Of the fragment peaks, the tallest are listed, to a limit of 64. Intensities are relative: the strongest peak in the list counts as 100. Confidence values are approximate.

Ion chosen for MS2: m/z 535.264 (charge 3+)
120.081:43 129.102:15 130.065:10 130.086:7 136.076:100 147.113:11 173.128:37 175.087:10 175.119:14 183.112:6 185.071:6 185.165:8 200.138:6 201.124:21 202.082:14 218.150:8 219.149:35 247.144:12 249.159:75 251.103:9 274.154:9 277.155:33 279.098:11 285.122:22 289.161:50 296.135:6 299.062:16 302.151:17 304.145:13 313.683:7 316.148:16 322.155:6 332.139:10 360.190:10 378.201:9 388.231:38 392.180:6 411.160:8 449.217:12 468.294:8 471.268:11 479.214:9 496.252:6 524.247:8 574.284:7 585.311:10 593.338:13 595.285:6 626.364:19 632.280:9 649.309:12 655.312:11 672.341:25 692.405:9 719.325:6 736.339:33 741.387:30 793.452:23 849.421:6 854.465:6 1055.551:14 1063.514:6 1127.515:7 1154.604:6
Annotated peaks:
ion	m/z
y1 +R	175.119
y3 +GG	289.161
y4 +V	388.231
y6 +NM[+15.9949]	649.309
y7 +S	736.339
y8 +L	849.421
y10 +DY	1127.515
b2 +LY	277.155
b3 +T	378.201
y5-CH4SO	471.268
y6-CH4SO	585.311
y6-NH3	632.280
y7-CH4SO	672.341
y10-CH4SO	1063.514
y12-H2O^2+	655.312
b3-H2O	360.190
b5-H2O	574.284
a2	249.159
TV-CO internal	173.128
TV-H2O internal	183.112
TV internal	201.124
SN internal	202.082
DY-CO internal	251.103
DY internal	279.098
TVD internal	316.148
DYL internal	392.180
YTVD internal	479.214
immonium Y	136.076
Candidate sequences:
- LYTVDYLSNM[+15.9949]VGGR, 0.99
Modifications: oxidation on M10; Matched intensity: 57%; Protein match: Bleomycin hydrolase (BLMH, A0AAA9S1Z8); Location: 296-309; Observed mass: 1602.770 Da; Order not fixed by the main ion series: L1-Y2, D5-Y6, N9-M10

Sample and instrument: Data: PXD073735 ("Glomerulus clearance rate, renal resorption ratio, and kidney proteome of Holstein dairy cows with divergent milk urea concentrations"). The sample under study is from Bos taurus. Conditions of this sample: strain: German Holstein; material: kidney cortex and medulla; medium: total mixed ration, 15% crude protein. Digest: trypsin. The instrument was Q Exactive HF.